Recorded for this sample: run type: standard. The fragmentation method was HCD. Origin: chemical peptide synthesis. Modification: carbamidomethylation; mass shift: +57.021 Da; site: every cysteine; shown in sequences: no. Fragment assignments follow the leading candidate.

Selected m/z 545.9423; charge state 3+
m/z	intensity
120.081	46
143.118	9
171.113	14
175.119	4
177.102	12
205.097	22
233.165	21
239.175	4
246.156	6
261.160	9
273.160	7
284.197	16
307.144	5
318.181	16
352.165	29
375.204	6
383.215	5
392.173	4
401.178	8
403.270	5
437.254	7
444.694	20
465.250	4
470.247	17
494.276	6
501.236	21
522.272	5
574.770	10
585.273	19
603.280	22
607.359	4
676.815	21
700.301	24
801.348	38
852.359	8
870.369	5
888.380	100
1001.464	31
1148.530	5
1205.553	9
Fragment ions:
175.119: y1 +R
246.156: y2 +A
383.215: y3 +H
470.247: y4 +S
585.273: y5 +D
700.301: y6 +D
801.348: y7 +T
401.178: y7++
888.380: y8 +S
444.694: y8++
1001.464: y9 +L
501.236: y9++
1148.530: y10 +F
574.770: y10++
1205.553: y11 +G
603.280: y11++
676.815: y12++ +F
171.113: b2 +LG
284.197: b3 +I
392.173: y7-H2O++
870.369: y8-H2O
143.118: a2
177.102: FG-CO internal
205.097: FG internal
233.165: IF-CO internal
261.160: IF internal
318.181: GIF internal
352.165: FGF internal
375.204: GIFG internal
465.250: IFGF internal
120.081: imm. F
Proposed peptides:
  LGIFGFLSTDDSHAR, very high
Modifications: none; Chemical formula: C73H110N20O23; Theoretical neutral mass: 1634.8053 Da; Mass error: -0.1 ppm; Neutral mass: 1634.805 Da